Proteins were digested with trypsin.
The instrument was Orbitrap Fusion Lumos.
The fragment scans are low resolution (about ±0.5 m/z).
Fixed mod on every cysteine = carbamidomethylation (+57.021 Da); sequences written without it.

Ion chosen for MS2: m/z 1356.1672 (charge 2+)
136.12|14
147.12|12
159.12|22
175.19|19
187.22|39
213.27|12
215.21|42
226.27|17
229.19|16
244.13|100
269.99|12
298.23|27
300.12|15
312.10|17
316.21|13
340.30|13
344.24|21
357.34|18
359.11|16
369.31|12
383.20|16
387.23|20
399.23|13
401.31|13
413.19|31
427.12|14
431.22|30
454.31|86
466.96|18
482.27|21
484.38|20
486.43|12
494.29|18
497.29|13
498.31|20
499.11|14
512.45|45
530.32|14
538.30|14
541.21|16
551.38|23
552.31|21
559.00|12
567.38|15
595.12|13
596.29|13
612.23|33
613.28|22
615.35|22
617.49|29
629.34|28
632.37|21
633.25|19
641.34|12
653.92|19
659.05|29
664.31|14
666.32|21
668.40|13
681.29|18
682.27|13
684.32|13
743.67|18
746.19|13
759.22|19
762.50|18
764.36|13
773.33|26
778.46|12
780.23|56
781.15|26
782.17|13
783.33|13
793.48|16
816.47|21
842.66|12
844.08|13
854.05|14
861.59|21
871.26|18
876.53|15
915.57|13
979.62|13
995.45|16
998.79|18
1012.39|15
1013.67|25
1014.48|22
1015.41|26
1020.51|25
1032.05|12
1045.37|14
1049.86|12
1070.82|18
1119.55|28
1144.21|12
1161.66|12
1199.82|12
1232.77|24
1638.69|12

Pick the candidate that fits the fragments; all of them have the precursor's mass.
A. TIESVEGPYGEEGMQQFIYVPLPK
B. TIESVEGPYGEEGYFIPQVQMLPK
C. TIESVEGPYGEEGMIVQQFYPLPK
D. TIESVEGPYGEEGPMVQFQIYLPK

C, namely TIESVEGPYGEEGMIVQQFYPLPK. Totals of matched b and y ions: 11 for A, 9 for B, 15 for C and 10 for D.

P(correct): 99%
Annotated peaks: y1 147.12, y2 244.13, y3 357.34, y4 454.31, y5 617.49, y6 764.36, y8 1020.51, y9 1119.55, y10 1232.77, y17++ 998.79, b2 215.21, b3 344.24, b4 431.22, b5 530.32, y3-NH3 340.30, b4-H2O 413.19, b5-H2O 512.45, b6-H2O 641.34, b10-H2O 1015.41, a2 187.22, a3 316.21, immonium Y 136.12